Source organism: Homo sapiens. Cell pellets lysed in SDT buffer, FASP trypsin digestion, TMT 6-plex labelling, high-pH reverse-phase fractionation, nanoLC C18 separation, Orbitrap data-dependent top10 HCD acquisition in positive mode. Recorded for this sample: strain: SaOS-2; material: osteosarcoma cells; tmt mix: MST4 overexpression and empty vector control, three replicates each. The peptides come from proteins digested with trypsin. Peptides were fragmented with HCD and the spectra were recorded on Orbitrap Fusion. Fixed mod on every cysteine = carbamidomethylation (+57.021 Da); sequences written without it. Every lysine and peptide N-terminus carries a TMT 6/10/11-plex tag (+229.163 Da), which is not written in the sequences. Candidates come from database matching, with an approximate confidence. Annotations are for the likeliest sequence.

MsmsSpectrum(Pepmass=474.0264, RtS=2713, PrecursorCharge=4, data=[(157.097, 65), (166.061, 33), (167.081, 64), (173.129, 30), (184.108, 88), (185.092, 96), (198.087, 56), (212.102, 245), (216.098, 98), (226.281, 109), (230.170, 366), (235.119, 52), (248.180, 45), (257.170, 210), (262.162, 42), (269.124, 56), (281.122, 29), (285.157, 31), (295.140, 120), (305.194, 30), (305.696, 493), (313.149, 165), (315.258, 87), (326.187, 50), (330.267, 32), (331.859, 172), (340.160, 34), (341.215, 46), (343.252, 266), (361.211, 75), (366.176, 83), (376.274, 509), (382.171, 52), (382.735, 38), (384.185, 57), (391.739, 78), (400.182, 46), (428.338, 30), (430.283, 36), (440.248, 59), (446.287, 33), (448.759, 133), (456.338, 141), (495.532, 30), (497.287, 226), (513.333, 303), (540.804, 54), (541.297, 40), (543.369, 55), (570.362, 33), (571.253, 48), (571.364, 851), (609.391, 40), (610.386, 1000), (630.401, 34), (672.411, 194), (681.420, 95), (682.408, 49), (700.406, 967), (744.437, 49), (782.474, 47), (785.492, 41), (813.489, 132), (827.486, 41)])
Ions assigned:
- 157.097: internal SP-CO
- 167.081: internal SP-H2O
- 184.108: internal PN-CO
- 185.092: internal SP
- 198.087: internal NT-H2O
- 212.102: internal PN
- 216.098: internal NT
- 230.170: intact tag
- 235.119: internal PH
- 257.170: y_2++
- 295.140: internal PNT-H2O
- 305.696: y_3++
- 313.149: internal PNT
- 315.258: a_1+
- 331.859: y_7+++
- 341.215: y_4++
- 343.252: b_1+
- 376.274: y_1+
- 382.735: y_5-H2O++
- 384.185: internal PNTA
- 391.739: y_5++
- 400.182: internal SPNT
- 428.338: a_2+
- 440.248: y_6-NH3++
- 448.759: y_6++
- 456.338: b_2+
- 497.287: y_7++
- 513.333: y_2+
- 540.804: y_8++
- 543.369: a_3+
- 571.364: b_3+
- 610.386: y_3+
- 672.411: a_4+
- 681.420: y_4+
- 700.406: b_4+
- 782.474: y_5+
- 785.492: a_5+
- 813.489: b_5+
ID: LLDELSPNTAPHK, 99%
Modified residues: only the fixed ones | Chemical formula: C79[13C]8H143N19[15N]2O25 | Calculated mass: 1892.0773 Da | Precursor mass error: -0.4 ppm | Backbone bonds with an ion: 12 of 12 | Species: Homo sapiens | Precursor neutral mass: 1892.076 Da